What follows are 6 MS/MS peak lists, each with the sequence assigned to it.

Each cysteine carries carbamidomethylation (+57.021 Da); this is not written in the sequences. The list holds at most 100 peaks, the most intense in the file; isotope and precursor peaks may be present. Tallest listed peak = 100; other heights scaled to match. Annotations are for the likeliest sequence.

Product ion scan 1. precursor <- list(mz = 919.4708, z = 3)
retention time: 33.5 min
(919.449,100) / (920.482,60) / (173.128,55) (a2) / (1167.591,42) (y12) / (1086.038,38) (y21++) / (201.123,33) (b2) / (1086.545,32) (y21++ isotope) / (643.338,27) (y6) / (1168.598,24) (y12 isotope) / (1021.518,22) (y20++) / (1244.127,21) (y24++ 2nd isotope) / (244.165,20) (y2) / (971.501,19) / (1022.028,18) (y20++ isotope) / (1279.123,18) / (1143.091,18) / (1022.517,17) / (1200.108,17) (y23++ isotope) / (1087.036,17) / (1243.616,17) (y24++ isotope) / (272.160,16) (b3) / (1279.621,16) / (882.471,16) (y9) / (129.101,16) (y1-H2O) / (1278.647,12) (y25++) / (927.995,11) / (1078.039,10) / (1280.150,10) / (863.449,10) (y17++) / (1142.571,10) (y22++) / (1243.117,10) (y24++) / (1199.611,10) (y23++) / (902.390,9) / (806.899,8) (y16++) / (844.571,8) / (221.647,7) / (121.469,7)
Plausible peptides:
* SIASNIETSQLTESKPSTPAAPSSQPK (90%)
Bonds covered: 12 of 26 | From protein: Nuclear pore complex protein 14 (npp-14, Q17602) | Position in protein: 489-515

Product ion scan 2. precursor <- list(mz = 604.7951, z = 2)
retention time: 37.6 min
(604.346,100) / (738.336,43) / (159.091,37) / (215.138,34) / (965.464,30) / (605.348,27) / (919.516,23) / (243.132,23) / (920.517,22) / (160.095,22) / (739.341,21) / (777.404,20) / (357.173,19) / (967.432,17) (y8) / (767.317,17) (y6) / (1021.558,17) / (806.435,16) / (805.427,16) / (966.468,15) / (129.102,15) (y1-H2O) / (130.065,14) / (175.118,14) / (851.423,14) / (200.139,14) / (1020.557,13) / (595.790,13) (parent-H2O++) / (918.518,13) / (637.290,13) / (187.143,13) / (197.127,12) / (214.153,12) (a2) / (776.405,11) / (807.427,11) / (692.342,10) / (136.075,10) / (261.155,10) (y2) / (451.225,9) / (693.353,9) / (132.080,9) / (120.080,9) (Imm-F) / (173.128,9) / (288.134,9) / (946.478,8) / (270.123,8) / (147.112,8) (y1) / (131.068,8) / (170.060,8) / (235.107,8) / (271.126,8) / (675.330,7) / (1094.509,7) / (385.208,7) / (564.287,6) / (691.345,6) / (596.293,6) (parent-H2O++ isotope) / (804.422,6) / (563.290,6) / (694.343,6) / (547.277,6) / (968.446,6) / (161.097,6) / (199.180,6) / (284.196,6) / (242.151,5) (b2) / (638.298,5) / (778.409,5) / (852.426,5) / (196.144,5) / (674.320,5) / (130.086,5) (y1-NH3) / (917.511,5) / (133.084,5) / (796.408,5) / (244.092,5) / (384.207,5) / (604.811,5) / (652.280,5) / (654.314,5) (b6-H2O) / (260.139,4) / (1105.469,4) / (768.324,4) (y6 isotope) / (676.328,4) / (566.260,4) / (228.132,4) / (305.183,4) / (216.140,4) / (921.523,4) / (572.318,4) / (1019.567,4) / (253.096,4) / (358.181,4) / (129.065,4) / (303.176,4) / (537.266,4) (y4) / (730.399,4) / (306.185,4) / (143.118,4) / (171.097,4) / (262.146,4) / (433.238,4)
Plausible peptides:
* QLSIDDFENK (90%)
Bonds covered: 5 of 9 | From protein: Flocculation protein FLO11 (tsct-2, A0A7R9SUI8) | Position in protein: 154-163

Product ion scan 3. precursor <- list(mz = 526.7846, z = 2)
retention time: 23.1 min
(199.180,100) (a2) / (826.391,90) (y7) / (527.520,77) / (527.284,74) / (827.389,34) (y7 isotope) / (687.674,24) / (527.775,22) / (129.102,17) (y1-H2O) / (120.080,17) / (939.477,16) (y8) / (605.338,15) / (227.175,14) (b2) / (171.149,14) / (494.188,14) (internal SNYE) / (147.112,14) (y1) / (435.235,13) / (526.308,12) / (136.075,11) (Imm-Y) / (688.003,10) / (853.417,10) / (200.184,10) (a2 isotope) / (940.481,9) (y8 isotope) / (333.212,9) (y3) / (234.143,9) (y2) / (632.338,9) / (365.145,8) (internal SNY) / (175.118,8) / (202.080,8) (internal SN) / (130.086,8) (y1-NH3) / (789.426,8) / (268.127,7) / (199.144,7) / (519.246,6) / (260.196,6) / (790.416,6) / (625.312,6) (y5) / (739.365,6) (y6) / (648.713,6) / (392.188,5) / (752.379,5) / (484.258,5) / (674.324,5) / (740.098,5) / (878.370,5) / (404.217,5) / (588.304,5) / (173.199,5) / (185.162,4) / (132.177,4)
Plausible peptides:
* LISNYEVSK (99%)
Bonds covered: 7 of 8 | From protein: UBR-type domain-containing protein (ubr-4, A0A0S4XR36) | Position in protein: 2723-2731

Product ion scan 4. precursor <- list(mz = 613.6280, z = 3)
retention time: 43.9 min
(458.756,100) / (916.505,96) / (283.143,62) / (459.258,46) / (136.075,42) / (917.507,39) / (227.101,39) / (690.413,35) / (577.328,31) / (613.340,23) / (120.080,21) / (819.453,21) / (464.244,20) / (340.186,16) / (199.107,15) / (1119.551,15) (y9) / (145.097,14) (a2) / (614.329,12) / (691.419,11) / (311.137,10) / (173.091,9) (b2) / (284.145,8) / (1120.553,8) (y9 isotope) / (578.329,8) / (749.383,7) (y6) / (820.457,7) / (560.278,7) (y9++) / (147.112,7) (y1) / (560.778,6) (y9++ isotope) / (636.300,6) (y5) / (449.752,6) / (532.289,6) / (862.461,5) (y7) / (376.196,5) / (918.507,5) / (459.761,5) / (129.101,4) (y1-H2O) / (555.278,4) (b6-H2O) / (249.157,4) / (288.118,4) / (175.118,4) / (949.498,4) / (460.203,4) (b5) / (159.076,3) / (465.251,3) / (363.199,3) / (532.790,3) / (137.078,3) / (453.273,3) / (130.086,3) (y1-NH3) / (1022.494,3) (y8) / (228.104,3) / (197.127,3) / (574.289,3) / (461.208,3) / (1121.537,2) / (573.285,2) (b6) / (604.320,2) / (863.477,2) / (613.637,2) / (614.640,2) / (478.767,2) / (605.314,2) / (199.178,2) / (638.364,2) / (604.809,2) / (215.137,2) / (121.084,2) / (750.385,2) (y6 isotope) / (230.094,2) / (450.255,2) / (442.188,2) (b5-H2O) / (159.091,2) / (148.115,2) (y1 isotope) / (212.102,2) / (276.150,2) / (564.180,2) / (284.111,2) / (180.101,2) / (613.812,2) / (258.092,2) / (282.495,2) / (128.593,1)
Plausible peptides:
* TASAEIM[Oxidation]PCLLTCVEK (90%)
Bonds covered: 9 of 15 | From protein: Importin N-terminal domain-containing protein (imb-3, Q9N5V3) | Position in protein: 711-726

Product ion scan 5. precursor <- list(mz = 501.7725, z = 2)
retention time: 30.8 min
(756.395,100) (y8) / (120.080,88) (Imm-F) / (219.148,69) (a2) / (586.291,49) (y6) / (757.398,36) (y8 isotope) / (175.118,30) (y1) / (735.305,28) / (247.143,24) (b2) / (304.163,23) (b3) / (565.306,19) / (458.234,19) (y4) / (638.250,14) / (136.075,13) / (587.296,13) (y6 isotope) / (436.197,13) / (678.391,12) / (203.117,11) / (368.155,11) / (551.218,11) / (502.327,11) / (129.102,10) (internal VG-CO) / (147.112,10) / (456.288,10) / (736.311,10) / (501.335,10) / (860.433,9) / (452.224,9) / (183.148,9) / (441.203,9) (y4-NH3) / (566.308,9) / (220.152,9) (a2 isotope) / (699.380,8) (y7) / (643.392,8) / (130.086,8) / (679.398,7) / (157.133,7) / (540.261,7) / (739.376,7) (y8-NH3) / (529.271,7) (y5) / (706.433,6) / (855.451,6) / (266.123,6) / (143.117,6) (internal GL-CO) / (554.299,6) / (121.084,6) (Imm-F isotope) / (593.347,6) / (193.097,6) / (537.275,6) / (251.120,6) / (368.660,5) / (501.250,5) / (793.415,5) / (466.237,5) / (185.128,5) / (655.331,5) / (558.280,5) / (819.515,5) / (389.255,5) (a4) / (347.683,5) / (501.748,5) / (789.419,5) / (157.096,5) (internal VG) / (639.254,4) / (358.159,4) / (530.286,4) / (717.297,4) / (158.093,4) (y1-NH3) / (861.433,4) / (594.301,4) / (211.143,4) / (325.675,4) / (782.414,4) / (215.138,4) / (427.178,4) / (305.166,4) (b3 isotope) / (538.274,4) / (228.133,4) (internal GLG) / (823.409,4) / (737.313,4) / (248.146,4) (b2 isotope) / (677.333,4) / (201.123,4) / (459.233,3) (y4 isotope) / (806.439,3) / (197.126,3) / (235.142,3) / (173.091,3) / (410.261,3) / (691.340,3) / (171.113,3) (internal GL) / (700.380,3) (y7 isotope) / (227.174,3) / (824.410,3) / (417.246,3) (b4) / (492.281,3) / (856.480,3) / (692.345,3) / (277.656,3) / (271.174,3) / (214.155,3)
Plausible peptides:
* FVGLGAPADR (99%)
Bonds covered: 6 of 9 | From protein: Piwi-like protein ergo-1 (ergo-1, O61931) | Position in protein: 469-478

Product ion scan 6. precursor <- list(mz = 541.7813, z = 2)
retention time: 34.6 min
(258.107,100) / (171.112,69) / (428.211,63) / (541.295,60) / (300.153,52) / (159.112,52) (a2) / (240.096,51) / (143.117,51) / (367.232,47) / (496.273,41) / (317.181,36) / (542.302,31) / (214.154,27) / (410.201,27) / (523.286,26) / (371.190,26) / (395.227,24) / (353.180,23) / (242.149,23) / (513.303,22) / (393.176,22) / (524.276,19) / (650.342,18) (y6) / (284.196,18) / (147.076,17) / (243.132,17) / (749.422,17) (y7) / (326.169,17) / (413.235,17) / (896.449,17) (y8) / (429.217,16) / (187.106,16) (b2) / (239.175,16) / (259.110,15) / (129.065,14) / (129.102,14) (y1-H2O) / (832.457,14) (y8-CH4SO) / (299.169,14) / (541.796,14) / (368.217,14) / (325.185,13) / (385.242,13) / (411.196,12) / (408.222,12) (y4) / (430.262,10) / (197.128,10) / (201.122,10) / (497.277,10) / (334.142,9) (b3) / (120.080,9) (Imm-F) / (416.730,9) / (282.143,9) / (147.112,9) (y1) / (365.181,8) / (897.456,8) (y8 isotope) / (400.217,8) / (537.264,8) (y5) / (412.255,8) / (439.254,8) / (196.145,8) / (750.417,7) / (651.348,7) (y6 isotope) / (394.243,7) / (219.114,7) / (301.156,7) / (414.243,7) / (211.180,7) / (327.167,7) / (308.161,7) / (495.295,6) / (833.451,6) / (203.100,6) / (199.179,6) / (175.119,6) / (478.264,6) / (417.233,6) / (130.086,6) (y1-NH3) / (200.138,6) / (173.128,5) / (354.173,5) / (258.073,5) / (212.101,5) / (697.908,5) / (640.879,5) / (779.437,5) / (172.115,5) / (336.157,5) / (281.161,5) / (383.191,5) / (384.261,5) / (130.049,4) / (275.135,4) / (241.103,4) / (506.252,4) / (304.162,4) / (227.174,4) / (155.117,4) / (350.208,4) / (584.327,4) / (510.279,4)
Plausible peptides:
* SVM[Oxidation]VLEGGFK (90%)
Bonds covered: 6 of 9 | From protein: Tyrosine-protein phosphatase vhp-1 (vhp-1, Q10038) | Position in protein: 131-140

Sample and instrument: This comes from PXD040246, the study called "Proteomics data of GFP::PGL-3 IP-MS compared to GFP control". Derived from Caenorhabditis elegans. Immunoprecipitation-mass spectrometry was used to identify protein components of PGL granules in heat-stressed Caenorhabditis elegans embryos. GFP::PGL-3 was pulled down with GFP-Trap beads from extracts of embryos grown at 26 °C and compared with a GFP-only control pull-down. Embryo extracts incubated with GFP-Trap beads, washed, boiled in SDS buffer, SDS-PAGE and in-gel digestion; nanoLC (C18, 73-min gradient) on Orbitrap Exploris 480 with FAIMS Pro (CV -45/-65), DDA, label-free quantification. Conditions of this sample: material: embryos; treatment: heat stress (26 °C); extract: GFP-Trap immunoprecipitation. Digestion was done with trypsin. Precursors were fragmented using HCD; instrument: Orbitrap Exploris 480.